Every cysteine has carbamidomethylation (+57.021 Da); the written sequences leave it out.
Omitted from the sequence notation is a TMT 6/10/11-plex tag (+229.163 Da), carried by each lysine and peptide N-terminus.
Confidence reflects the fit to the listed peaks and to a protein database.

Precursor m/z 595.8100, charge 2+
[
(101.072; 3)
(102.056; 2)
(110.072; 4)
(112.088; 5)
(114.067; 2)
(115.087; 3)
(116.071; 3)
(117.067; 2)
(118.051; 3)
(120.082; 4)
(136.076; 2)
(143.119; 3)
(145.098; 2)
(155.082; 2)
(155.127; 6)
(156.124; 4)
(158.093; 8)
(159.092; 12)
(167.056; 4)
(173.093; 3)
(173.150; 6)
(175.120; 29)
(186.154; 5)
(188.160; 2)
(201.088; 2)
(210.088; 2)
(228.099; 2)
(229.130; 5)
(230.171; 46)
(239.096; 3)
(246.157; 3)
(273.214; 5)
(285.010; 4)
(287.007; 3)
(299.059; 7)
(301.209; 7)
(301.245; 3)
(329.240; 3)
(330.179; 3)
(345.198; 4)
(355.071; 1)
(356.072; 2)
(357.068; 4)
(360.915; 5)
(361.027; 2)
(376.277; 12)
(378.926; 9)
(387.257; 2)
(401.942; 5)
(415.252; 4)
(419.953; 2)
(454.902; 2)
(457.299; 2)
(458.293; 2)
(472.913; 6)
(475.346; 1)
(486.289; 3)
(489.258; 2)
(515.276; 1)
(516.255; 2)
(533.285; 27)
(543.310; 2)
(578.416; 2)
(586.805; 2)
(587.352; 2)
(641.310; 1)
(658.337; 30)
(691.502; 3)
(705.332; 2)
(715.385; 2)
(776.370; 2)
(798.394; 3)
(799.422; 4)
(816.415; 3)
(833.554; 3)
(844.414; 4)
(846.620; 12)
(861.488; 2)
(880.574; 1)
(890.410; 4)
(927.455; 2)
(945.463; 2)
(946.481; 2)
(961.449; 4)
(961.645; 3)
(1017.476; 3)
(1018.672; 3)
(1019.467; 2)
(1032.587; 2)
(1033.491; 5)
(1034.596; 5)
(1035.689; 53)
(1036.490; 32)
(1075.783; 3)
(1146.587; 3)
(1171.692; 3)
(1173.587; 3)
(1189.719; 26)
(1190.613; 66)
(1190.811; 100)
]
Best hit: ANAGDWTAR
Match probability: 99%
Modified residues: only the fixed ones
Molecular formula: C48[13C]4H80N15[15N]O16
Calculated monoisotopic mass: 1189.6043 Da
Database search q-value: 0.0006
Precursor neutral mass: 1189.605 Da
Termini: one end was not made by the enzyme
Order taken from the database: none
Labelled peaks: 112.088 [immonium R-NH3], 158.093 [y1-NH3], 159.092 [immonium W], 175.120 [y1], 229.130 [y2-NH3], 230.171 [cleaved tag], 246.157 [y2], 273.214 [a1], 301.209 [b1], 330.179 [y3-NH3], 387.257 [a2], 415.252 [b2], 458.293 [a3], 486.289 [b3], 515.276 [y4-H2O], 516.255 [y4-NH3], 533.285 [y4], 543.310 [b4], 586.805 [p-H2O++], 641.310 [b5-NH3], 658.337 [b5], 705.332 [y6], 776.370 [y7], 844.414 [b6], 890.410 [y8], 927.455 [b7-H2O], 945.463 [b7], 1190.613 [p]

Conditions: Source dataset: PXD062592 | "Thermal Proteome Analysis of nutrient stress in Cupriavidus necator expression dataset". Origin (species): Cupriavidus necator H16. The sample: strain: H16; material: cells. Digested with trypsin. The spectra were recorded on Q Exactive. The software merged each recognised isotope cluster into one peak at charge 1.